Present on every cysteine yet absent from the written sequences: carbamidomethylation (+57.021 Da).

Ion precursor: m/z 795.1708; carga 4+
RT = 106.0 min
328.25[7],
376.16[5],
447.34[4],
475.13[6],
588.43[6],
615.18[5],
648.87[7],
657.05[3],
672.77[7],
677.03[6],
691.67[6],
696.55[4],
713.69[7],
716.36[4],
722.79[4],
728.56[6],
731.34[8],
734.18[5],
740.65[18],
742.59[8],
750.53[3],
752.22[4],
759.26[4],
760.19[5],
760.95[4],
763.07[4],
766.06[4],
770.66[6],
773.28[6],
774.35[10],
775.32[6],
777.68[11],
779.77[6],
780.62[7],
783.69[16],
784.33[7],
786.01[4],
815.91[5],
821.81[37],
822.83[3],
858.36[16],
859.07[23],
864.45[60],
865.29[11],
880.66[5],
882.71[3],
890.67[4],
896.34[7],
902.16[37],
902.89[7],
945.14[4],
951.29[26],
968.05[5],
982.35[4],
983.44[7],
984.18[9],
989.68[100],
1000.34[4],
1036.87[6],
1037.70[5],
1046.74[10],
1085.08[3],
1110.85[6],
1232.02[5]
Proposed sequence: VIDFLQNEM[Oxidation]GATNIRFPETSGIGIKPVSK
Confidence: 99%
Modifications: oxidation on M9; Formula: C141H229N37O44S; Matched intensity: 41%; Bonds covered: 8 of 28; From protein: Isocitrate dehydrogenase [NADP] (icd, P65099); Position in protein: 165-193; Protein's organism: Staphylococcus aureus
Matched peaks: b3 = 328.25, b4 = 475.13, b5 = 588.43, b6 = 716.36, y7 = 728.56, y21³⁺ = 740.65, y22-H2O³⁺ = 777.68, y22³⁺ = 783.69, y23³⁺ = 821.81, y24-H2O³⁺ = 858.36, y24³⁺ = 864.45, y9-H2O = 880.66, y25³⁺ = 902.16, y26³⁺ = 951.29, b18²⁺ = 1046.74

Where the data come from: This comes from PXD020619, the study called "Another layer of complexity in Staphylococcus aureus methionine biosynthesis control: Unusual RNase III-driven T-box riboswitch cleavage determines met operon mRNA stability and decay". organism=Staphylococcus aureus subsp. aureus str. Newman. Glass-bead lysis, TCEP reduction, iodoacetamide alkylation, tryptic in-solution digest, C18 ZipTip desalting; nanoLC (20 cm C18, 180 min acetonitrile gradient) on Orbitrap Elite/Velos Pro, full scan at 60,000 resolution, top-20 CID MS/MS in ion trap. The proteins were cleaved with trypsin. Frag. method: CID. Fragment masses are of low resolution, good to about 0.5 m/z.